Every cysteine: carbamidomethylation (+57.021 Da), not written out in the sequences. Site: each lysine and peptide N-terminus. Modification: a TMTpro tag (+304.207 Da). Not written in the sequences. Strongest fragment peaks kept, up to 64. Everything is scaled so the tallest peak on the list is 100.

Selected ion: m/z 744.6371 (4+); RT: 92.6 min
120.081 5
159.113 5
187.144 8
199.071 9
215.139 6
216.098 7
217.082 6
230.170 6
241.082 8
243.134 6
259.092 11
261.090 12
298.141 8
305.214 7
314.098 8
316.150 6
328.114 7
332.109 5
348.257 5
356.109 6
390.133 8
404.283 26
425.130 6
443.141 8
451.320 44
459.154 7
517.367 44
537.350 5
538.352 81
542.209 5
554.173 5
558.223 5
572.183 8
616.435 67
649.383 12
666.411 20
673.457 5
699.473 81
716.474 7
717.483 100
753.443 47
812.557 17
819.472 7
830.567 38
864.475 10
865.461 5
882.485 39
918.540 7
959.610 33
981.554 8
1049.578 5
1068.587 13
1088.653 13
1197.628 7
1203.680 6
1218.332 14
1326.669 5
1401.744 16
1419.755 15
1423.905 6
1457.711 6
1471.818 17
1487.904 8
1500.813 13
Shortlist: {"VLVTIEEDDTVMEESVESQSK": 0.99}
Modifications: only the fixed ones; Monoisotopic mass: 2974.5190 Da; Backbone bonds with an ion: 19 of 20; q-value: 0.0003; Taxon: Rattus norvegicus; Observed mass: 2974.519 Da; Residues the ladder does not order: D9-T10
Ion assignments: 717.483 b(4), 699.473 b(4)-H2O, 538.352 y(2), 616.435 b(3), 753.443 y(4), 517.367 b(2), 451.320 y(1), 882.485 y(5), 830.567 b(5), 959.610 b(6), 404.283 b(1), 666.411 y(3), 812.557 b(5)-H2O, 1401.744 b(10)-H2O, 1419.755 b(10), 1500.813 b(11)-H2O, 1088.653 b(7), 1068.587 y(7), 261.090 ME internal, 649.383 y(3)-NH3, 259.092 EE internal, 864.475 y(5)-H2O, 199.071 DT-H2O internal, 314.098 DDT-H2O internal, 981.554 y(6), 241.082 EE-H2O internal, 390.133 MEE internal, 187.144 TI-CO internal, 298.141 DTV-H2O internal, 1197.628 y(8), 305.214 tag ion, 216.098 SQ internal, 243.134 IE internal, 215.139 TI internal, 1203.680 b(8), 217.082 DT internal, 1457.711 y(10), 316.150 DTV internal, 332.109 DDT internal, 1326.669 y(9), 865.461 y(5)-NH3

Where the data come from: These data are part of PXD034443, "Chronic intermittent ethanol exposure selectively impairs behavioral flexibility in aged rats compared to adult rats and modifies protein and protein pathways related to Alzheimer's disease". The analysed material came from Rattus norvegicus. Conditions of this sample: material: hippocampus; time: young adult (8 weeks old at start); tmt mix: ethanol gavage and water gavage rats; fraction: 15. Peptides were produced with trypsin as the protease. Instrument | Q Exactive HF.